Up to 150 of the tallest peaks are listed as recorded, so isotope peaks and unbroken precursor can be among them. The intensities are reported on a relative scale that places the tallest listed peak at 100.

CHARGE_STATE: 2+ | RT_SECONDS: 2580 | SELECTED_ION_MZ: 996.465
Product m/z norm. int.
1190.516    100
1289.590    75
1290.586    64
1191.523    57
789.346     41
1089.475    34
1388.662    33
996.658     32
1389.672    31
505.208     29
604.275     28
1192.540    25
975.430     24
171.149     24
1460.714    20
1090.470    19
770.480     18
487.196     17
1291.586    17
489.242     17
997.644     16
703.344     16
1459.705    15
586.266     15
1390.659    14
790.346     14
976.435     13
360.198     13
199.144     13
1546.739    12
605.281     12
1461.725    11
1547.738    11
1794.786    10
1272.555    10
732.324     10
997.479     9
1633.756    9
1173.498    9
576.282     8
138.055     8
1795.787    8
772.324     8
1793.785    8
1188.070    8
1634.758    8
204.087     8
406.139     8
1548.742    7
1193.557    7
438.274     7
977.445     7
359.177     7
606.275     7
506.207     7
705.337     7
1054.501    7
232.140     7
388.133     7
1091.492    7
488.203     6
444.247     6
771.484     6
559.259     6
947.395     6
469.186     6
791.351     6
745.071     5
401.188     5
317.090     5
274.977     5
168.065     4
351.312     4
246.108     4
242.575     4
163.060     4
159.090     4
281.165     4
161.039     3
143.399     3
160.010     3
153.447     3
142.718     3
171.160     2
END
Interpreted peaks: 232.140 = y2 +GR; 360.198 = y3 +Q; 489.242 = y4 +E; 732.324 = y6 +NE; 789.346 = y7 +G; 975.430 = y8 +W; 1089.475 = y9 +N; 1190.516 = y10 +T; 1289.590 = y11 +V; 1388.662 = y12 +V; 1459.705 = y13 +A; 1546.739 = y14 +S; 1633.756 = y15 +S; 1793.785 = y17 +GC; 199.144 = b2 +VV; 359.177 = b4 +GC; 604.275 = b7 +SSA; 703.344 = b8 +V; 772.324 = y7-NH3; 1173.498 = y10-NH3; 1272.555 = y11-NH3; 586.266 = b7-H2O; 171.149 = a2; 576.282 = a7; 161.039 = internal-GC; 246.108 = internal-SSA; 487.196 = internal-WGNE; 159.090 = imm. W; 488.203 = internal-WGNE iso1; 605.281 = b7 iso1; 790.346 = y7 iso1; 791.351 = y7 iso2; 976.435 = y8 iso1; 977.445 = y8 iso2; 1090.470 = y9 iso1; 1191.523 = y10 iso1; 1290.586 = y11 iso1; 1291.586 = y11 iso2; 1389.672 = y12 iso1; 1460.714 = y13 iso1; 1461.725 = y13 iso2; 1547.738 = y14 iso1; 1548.742 = y14 iso2; 1634.758 = y15 iso1; 1794.786 = y17 iso1; 1795.787 = y17 iso2
Assignment: VVGCSSAVVTNWGNEEQGR
Chance of being right: 99%
Mods: none | Elemental formula: C82H130N26O30S | Monoisotopic mass: 1990.9167 Da | Share of listed intensity explained: 74% | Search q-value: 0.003 | Precursor neutral mass: 1990.915 Da

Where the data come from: Protease: trypsin. Precursor fragmentation: HCD.